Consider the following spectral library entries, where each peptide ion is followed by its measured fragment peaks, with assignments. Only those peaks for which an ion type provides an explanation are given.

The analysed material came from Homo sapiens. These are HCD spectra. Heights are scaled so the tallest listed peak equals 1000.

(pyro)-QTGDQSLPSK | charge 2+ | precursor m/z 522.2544
129.103 ... 95 <y1-H2O>
130.087 ... 68 <y1-NH3>
145.061 ... 10 <internal-GD-CO>
147.113 ... 125 <y1>
173.056 ... 44 <internal-GD>
185.093 ... 91 <a2>
195.077 ... 85 <b2-H2O>
198.088 ... 35 <internal-QS-H2O>
213.087 ... 66 <b2>
216.098 ... 11 <internal-QS>
216.134 ... 54 <y2-H2O>
234.145 ... 208 <y2>
244.093 ... 33 <internal-DQ>
252.098 ... 27 <b3-H2O>
301.115 ... 30 <internal-GDQ>
313.188 ... 85 <y3-H2O>
321.186 ... 29 <y6-H2O++>
331.198 ... 1000 <y3>
357.143 ... 38 <a4>
367.125 ... 12 <b4-H2O>
379.190 ... 30 <y7-NH3++>
385.136 ... 199 <b4>
402.161 ... 71 <internal-TGDQ>
407.208 ... 12 <y8-H2O++>
444.282 ... 88 <y4>
495.185 ... 47 <b5-H2O>
513.196 ... 51 <b5>
513.307 ... 13 <y5-H2O>
531.315 ... 180 <y5>
582.219 ... 170 <b6-H2O>
600.229 ... 86 <b6>
641.362 ... 12 <y6-H2O>
642.345 ... 100 <y6-NH3>
659.373 ... 55 <y6>
831.427 ... 39 <y8>
Confidence: secure

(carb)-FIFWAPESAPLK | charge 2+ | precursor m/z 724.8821
120.081 ... 293 <immonium F>
129.102 ... 52 <y1-H2O>
147.113 ... 170 <y1>
159.092 ... 61 <immonium W>
163.087 ... 473 <a1>
183.149 ... 50 <internal-PL-CO>
191.081 ... 1000 <b1>
199.107 ... 31 <internal-PE-CO>
211.144 ... 29 <internal-PL>
227.103 ... 47 <internal-PE>
233.164 ... 140 <internal-IF-CO>
261.160 ... 67 <internal-IF>
276.169 ... 50 <a2>
304.166 ... 908 <b2>
306.160 ... 114 <internal-FW-CO>
334.155 ... 125 <internal-FW>
357.249 ... 579 <y3>
385.172 ... 53 <internal-APES>
405.188 ... 31 <internal-FWA>
428.284 ... 66 <y4>
451.233 ... 192 <b3>
515.318 ... 173 <y5>
741.412 ... 521 <y7>
812.455 ... 289 <y8>
998.523 ... 62 <y9>
Confidence: secure

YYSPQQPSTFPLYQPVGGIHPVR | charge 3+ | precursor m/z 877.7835
110.072 ... 19 <immonium H>
120.082 ... 26 <immonium F>
136.076 ... 281 <immonium Y>
169.134 ... 42 <internal-PV-CO>
175.120 ... 55 <y1>
183.150 ... 49 <internal-PL-CO>
185.092 ... 22 <internal-SP>
197.129 ... 12 <internal-PV>
211.145 ... 83 <internal-PL>
226.119 ... 138 <internal-PQ>
254.653 ... 16 <y4++>
257.125 ... 23 <internal-QQ>
268.129 ... 14 <internal-PST-H2O>
286.141 ... 14 <internal-PST>
292.131 ... 84 <internal-YQ>
299.139 ... 208 <a2>
313.153 ... 16 <internal-SPQ>
327.134 ... 95 <b2>
354.179 ... 219 <internal-PQQ>
368.219 ... 16 <y7++>
371.242 ... 170 <y3>
374.207 ... 24 <internal-PLY>
405.213 ... 44 <internal-LYQ>
414.166 ... 53 <b3>
424.257 ... 13 <internal-PVGGI>
433.207 ... 52 <internal-PSTF>
441.210 ... 111 <internal-SPQQ>
466.279 ... 291 <y9++>
502.269 ... 85 <internal-PLYQ>
508.299 ... 95 <y4>
521.800 ... 114 <y10-NH3++>
611.836 ... 20 <y11++>
678.406 ... 49 <y6>
716.908 ... 97 <y13++>
735.426 ... 250 <y7>
739.339 ... 16 <a6>
740.067 ... 49 <y20+++>
749.329 ... 25 <b6-H2O>
767.333 ... 155 <b6>
790.444 ... 21 <y14++>
790.945 ... 23 <y14++ M+1>
834.496 ... 74 <y8>
924.485 ... 19 <y17-NH3++>
931.549 ... 1000 <y9>
933.010 ... 274 <y17++>
988.044 ... 20 <y18-H2O++>
988.528 ... 54 <y18-NH3++>
1042.583 ... 23 <y10-NH3>
1059.611 ... 151 <y10>
1109.600 ... 48 <y20++>
1153.104 ... 48 <y21++>
1181.525 ... 25 <b10-H2O>
1199.543 ... 65 <b10>
1222.669 ... 87 <y11>
1409.666 ... 21 <b12>
1432.820 ... 163 <y13>
Confidence: secure